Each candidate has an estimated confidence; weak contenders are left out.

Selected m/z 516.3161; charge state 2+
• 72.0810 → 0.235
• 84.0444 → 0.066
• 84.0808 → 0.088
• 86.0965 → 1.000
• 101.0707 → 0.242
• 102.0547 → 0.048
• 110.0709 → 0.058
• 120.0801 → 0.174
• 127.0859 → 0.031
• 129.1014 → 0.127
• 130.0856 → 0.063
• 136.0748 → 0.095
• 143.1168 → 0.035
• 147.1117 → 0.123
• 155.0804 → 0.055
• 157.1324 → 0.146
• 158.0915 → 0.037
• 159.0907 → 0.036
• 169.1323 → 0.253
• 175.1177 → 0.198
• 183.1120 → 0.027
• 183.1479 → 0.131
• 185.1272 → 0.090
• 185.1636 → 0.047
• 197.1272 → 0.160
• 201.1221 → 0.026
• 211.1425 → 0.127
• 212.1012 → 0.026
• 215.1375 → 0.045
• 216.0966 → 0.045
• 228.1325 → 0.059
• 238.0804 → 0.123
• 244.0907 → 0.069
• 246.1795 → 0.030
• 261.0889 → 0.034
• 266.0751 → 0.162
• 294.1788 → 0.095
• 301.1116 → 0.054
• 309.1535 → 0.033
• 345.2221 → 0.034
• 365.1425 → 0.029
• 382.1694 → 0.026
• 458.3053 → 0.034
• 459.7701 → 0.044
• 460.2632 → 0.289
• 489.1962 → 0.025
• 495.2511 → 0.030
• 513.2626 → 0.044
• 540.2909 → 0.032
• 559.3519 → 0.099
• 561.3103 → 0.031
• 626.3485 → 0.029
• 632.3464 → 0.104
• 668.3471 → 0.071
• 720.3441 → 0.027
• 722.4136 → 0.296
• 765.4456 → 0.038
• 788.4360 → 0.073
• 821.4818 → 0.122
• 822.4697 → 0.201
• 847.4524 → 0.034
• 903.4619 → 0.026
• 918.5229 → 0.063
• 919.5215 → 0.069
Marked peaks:
175.1177 → y1 +R
345.2221 → y3 +AV
458.3053 → y4 +I
559.3519 → y5 +T
722.4136 → y6 +Y
821.4818 → y7 +V
459.7701 → y8^2+ +P
211.1425 → b2 +LP
158.0915 → y1-NH3
183.1479 → a2
72.0810 → imm. V
86.0965 → imm. L/I
136.0748 → imm. Y
Interpretation: LPVYTIAVR
Confidence: confident
PTMs: none
Precursor mass error: +0.1 ppm
Share of listed intensity explained: 39%
From protein: Uncharacterized protein (PTTT1_LOCUS54960, A0A8J9TG35)
Precursor neutral mass: 1030.618 Da
Stretches of unproven order: A7-V8

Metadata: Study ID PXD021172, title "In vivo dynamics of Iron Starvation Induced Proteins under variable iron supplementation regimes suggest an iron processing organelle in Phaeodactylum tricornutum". Sample: Phaeodactylum tricornutum. Conditions of this sample: material: cells. The digesting enzyme was trypsin. The instrument in this experiment was Q Exactive Plus.